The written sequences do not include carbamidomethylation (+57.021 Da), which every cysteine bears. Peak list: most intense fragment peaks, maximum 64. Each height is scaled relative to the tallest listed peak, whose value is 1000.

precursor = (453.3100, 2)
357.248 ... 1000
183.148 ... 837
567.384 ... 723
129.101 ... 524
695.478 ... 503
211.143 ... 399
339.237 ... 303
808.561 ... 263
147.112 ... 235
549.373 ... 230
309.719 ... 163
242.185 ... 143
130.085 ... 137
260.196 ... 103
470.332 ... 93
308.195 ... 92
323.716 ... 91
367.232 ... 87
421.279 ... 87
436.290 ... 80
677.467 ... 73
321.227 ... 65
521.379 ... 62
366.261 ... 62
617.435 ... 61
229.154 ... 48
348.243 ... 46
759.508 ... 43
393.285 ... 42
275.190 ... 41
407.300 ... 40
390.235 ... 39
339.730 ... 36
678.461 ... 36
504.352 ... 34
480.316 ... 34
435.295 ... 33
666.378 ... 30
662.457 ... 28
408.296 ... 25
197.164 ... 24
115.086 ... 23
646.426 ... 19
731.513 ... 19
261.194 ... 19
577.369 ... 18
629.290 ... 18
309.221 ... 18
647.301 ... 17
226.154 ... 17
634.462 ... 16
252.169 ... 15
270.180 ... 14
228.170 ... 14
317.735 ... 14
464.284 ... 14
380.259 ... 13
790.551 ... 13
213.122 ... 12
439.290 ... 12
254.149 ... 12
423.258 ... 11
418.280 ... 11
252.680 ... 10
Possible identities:
1. PLKPLPLK - 99%
PTMs: none
Intensity explained: 85%
Cleavages seen: 7 of 7
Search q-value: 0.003
Neutral mass: 904.605 Da
Peptide ends: one end was not made by the enzyme
Residues the ladder does not order: none
Explained peaks:
y1 +K	147.112
y2 +L	260.196
y3 +P	357.248
y4 +L	470.332
y5 +P	567.384
y6 +K	695.478
y6++	348.243
y7 +L	808.561
b2 +PL	211.143
b3 +K	339.237
b4 +P	436.290
b5 +L	549.373
b5++	275.190
b6 +P	646.426
b6++	323.716
b7 +L	759.508
b7++	380.259
y1-H2O	129.101
y1-NH3	130.085
y2-H2O	242.185
y6-NH3++	339.730
b3-H2O	321.227
b4-H2O	418.280
a2	183.148
a4	408.296
a5	521.379
a7	731.513
int(KP)	226.154
int(PLP)	308.195
int(PLPL)	421.279

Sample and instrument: Cleavage enzyme: trypsin. Acquisition details: instrument Orbitrap Fusion Lumos, fragmentation HCD.